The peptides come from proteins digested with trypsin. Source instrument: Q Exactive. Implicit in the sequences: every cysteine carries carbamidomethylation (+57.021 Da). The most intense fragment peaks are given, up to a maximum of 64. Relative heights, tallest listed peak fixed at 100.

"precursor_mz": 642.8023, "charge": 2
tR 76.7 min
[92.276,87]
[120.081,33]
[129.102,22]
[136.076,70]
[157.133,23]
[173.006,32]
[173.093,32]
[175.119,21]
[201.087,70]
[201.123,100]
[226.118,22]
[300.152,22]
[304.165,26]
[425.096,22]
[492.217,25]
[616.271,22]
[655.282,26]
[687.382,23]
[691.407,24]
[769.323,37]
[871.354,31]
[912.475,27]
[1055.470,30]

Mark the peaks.
immonium Y = 136.076, a2 = 173.093, y1 = 175.119, b2 = 201.087, y2 = 304.165, y4 = 492.217, y5 = 655.282, y6 = 769.323

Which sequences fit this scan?
AETTLNYGMER
Match probability: 90%